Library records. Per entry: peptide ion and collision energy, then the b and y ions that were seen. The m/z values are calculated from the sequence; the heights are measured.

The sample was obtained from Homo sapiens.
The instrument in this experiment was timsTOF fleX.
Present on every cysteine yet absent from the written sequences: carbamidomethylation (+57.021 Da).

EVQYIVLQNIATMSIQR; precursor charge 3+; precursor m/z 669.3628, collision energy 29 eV
503.294	383	y4
520.240	999	b4
633.324	541	b5
634.334	233	y5
732.393	523	b6
735.382	551	y6
743.924	644	y13++
806.419	177	y7
845.477	318	b7
919.503	318	y8
939.019	84	y16++
1033.546	458	y9
1200.662	700	b10
1486.841	84	y13

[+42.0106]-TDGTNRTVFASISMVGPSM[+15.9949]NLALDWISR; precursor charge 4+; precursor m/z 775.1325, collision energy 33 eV
653.325	657	b12++
788.353	485	b7
811.896	771	b15++
887.422	671	b8
896.940	999	y16++
953.482	757	y17++
1032.516	828	y19++
1105.527	814	b10
1106.050	599	y20++
1155.585	657	y21++

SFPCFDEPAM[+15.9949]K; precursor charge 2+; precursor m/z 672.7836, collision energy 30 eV
462.238	437	y4
591.281	250	y5
706.308	999	y6
754.286	237	b6
853.376	524	y7
1013.407	512	y8
1110.459	824	y9
1198.454	112	b10

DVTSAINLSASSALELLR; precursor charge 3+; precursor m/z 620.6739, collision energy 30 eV
523.796	410	y10++
701.346	999	b7
814.430	887	b8
959.552	462	y9
1046.584	276	y10
1159.668	179	y11

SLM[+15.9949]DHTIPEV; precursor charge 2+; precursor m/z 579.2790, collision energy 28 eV
344.182	478	y3
457.266	850	y4
600.245	404	b5
701.292	999	b6
810.399	542	y7
814.376	425	b7
911.429	468	b8
957.435	638	y8
1040.472	414	b9

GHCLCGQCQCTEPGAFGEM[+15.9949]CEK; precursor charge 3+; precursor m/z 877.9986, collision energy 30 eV
494.199	427	y8++
571.236	791	y10++
583.221	458	y4
628.233	416	b5
631.220	812	b10++
635.758	999	y11++
681.744	624	b11++
746.265	489	b12++
769.286	458	y6
813.313	198	b7
858.821	677	b15++
916.354	448	y7
973.344	229	b8
974.371	624	y16++
987.391	375	y8
1025.387	635	b18++
1044.412	572	y9
1082.897	208	y18++
1141.465	718	y10
1270.508	250	y11
1491.523	219	b12

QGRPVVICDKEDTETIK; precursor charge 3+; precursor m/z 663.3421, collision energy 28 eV
538.310	597	b5
591.335	500	y5
619.782	865	y10++
637.378	670	b6
676.324	695	y11++
699.346	926	b12++
749.870	999	b13++
750.462	767	b7
835.404	426	y7
1025.520	779	b9
1078.526	426	y9
1238.557	268	y10

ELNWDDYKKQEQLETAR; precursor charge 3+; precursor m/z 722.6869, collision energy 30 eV
347.204	511	y3
357.177	465	b3
487.749	999	y8++
615.844	556	y10++
658.283	556	b5
697.375	851	y11++
717.389	522	y6
754.889	954	y12++
812.402	965	y13++
846.432	250	y7
905.442	488	y14++
962.463	806	y15++
974.490	204	y8

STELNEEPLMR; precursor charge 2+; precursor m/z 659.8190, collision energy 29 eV
306.159	285	y2
318.130	220	b3
431.214	291	b4
516.296	505	y4
545.257	220	b5
645.339	577	y5
674.299	241	b6
774.381	999	y6
803.342	121	b7
888.424	66	y7
900.395	66	b8
1001.508	307	y8
1130.551	263	y9

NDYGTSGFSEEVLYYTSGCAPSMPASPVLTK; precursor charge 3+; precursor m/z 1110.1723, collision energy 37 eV
564.310	896	y11++
599.829	566	y12++
638.242	556	b6
802.395	741	y16++
812.488	999	y8
883.926	814	y17++
929.364	350	b9
943.528	350	y9
965.458	505	y18++
1022.000	855	y19++
1058.406	134	b10
1127.613	206	y11

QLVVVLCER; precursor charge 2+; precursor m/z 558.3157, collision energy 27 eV
440.287	772	b4
464.192	495	y3
577.276	697	y4
676.345	999	y5
775.413	369	y6
874.482	512	y7
987.566	378	y8

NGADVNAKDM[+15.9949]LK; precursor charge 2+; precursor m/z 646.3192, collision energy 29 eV
835.434	999	y7
934.503	174	y8
1049.530	983	y9
1120.567	380	y10
1177.588	412	y11

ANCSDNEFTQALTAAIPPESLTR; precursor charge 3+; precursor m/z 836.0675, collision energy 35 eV
400.219	711	y7++
476.283	254	y4
548.177	89	b5
605.325	165	y5
662.220	237	b6
702.378	192	y6
734.412	244	y14++
791.262	192	b7
799.431	999	y7
912.515	251	y8
938.331	31	b8
983.552	223	y9
1039.379	34	b9
1054.589	155	y10
1155.637	76	y11
1167.437	137	b10
1238.474	144	b11
1268.721	86	y12
1351.558	72	b12
1594.680	82	b15